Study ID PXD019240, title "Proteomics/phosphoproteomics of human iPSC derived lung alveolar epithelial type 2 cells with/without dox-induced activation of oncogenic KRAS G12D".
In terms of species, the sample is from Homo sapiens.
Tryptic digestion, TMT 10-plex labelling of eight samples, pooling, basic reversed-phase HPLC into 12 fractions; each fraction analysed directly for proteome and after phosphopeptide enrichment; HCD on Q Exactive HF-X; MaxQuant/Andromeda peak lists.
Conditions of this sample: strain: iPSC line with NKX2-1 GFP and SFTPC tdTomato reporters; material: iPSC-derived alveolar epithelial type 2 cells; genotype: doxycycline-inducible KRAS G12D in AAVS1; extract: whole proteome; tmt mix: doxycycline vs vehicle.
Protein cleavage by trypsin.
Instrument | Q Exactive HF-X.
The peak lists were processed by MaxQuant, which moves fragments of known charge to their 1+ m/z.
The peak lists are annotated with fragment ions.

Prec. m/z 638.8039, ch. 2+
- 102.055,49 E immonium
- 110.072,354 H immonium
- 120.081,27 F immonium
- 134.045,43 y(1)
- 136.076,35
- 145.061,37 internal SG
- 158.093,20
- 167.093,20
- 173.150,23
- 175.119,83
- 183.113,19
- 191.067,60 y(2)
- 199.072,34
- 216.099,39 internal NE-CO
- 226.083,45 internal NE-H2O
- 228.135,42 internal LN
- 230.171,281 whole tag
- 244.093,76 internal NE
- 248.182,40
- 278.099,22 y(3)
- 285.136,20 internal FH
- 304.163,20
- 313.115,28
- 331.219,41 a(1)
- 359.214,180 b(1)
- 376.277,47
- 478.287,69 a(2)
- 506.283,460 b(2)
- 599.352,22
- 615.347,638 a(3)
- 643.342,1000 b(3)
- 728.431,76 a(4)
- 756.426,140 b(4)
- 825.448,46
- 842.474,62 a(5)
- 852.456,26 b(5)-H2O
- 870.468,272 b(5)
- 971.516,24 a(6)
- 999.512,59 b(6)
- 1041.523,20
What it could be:
* [+229.1629]-EFHLNESGD (prob. 99%)
Modified residues: a TMT 6/10/11-plex tag on the N-terminus | Calculated mass: 1275.5934 Da | Precursor mass error: -0.1 ppm | Termini: one end was not made by the enzyme | Residues the ladder does not order: none